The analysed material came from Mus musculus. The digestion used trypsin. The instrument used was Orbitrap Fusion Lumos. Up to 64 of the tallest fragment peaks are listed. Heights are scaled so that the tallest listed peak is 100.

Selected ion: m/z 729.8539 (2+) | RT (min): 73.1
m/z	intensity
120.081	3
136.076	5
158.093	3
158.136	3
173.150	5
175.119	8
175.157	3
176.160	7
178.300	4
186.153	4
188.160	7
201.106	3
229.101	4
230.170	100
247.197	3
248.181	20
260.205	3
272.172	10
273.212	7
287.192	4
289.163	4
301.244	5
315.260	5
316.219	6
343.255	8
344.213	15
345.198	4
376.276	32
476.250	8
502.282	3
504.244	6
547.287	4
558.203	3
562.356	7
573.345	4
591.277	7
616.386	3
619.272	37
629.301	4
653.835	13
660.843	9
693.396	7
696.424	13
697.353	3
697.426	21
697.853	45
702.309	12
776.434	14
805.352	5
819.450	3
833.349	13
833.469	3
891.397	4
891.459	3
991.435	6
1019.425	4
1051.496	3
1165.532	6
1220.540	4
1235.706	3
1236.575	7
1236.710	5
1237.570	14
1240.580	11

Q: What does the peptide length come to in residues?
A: 7 residues long.

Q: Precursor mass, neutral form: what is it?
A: It is 1457.693 Da, since (m/z − 1.00728) × 2 gives that value.

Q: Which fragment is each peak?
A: intact tag at 230.17, a1 at 316.22, b1 at 344.21, y1 at 376.28, a2 at 476.25, b2 at 504.24, y2 at 562.36, a3 at 591.28, b3 at 619.27, y3 at 693.40, precursor-CH4SO²⁺ at 697.85, b4-CH4SO at 702.31, y4-CH4SO at 776.43, b5-CH4SO at 833.35, y5-CH4SO at 891.46, b6-CH4SO at 1019.43, y6-CH4SO at 1051.50

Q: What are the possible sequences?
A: (tmt)-NC(cam)DM(ox)MWK(tmt)
Conf.: high
Lower-ranked matches: n/a

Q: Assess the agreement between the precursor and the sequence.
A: We calculate m/z 729.8508, so the error is +4.2 ppm.

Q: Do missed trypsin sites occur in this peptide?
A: No.